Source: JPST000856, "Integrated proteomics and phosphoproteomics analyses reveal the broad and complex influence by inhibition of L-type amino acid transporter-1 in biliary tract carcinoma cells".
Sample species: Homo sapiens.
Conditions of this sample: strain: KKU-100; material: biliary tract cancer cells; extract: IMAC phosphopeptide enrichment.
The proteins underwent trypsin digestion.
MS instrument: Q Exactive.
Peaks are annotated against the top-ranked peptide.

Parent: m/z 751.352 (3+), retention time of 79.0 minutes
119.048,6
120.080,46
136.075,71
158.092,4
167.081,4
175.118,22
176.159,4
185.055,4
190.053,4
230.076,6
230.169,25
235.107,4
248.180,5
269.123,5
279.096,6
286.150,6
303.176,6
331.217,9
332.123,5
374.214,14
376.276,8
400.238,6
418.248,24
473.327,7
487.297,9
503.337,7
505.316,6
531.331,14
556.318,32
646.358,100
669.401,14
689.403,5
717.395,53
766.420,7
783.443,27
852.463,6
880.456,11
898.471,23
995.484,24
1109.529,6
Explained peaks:
| m/z | ion |
|---|---|
| 175.118 | y1 +R |
| 303.176 | y2 +Q |
| 374.214 | y3 +A |
| 487.297 | y4 +L |
| 331.217 | b1 +(tmt)-T |
| 418.248 | b2 +S |
| 531.331 | b3 +I |
| 646.358 | b4 +D |
| 717.395 | b5 +A |
| 880.456 | b6 +Y |
| 995.484 | b7 +D |
| 1109.529 | b8 +N |
| 158.092 | y1-NH3 |
| 286.150 | y2-NH3 |
| 556.318 | y5-H3PO4 |
| 669.401 | y6-H3PO4 |
| 783.443 | y7-H3PO4 |
| 898.471 | y8-H3PO4 |
| 400.238 | b2-H2O |
| 503.337 | a3 |
| 689.403 | a5 |
| 852.463 | a6 |
| 230.076 | internal DN |
| 235.107 | internal AY |
| 279.096 | internal YD |
| 120.080 | imm(F) |
| 136.075 | imm(Y) |
| 230.169 | cleaved tag |
Likeliest peptide: (tmt)-TSIDAYDNFDNIS(ph)LAQR (secure)
PTMs: a TMT 6/10/11-plex tag on the N-terminus and phosphorylation on S13
Calculated monoisotopic mass: 2251.0361 Da
Bonds covered: 12 of 16
From protein: Clathrin heavy chain 1 (CLTC, Q00610)
Protein positions: 1482-1498
Precursor neutral mass: 2251.034 Da
Order taken from the database: F9-S13